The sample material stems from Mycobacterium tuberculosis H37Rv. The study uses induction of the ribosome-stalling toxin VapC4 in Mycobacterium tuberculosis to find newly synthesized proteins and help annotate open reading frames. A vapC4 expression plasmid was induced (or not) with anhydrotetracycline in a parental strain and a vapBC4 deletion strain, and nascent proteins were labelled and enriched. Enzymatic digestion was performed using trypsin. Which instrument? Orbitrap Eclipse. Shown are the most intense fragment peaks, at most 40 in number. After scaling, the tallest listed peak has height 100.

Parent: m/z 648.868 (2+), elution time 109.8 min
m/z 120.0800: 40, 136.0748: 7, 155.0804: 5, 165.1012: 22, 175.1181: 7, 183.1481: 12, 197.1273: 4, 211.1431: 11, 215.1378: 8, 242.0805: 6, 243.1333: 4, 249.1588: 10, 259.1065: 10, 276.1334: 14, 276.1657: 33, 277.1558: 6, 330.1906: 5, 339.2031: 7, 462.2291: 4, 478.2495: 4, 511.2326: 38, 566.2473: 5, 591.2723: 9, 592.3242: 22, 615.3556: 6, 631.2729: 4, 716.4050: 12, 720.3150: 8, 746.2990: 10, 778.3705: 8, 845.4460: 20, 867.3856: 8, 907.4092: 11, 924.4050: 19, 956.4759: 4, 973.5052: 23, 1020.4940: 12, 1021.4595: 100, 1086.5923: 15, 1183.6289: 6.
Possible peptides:
1. IPLQETAQVAAR [0.99]
Modifications: none; Chemical formula: C56H97N17O18; Explained intensity: 27%; Backbone bonds with an ion: 7 of 11; Organism: Mycobacterium tuberculosis; Measured neutral mass: 1295.721 Da; Order not shown by the fragments: A7-A11
Explained peaks: y1+ (175.1181); y6+ (615.3556); y7+ (716.4050); y8+ (845.4460); y9+ (973.5052); y10+ (1086.5923); y11+ (1183.6289); y11++ (592.3242); b2+ (211.1431); y9-NH3+ (956.4759); y9-H2O++ (478.2495); a2+ (183.1481); internal PLQ (339.2031)
Likely also present: FQPGFEEADTR (2+), giving b2+ (276.1334); y2+ (276.1657); y4+ (462.2291); y5+ (591.2723); y6+ (720.3150); y7+ (867.3856); y8+ (924.4050); y9+ (1021.4595)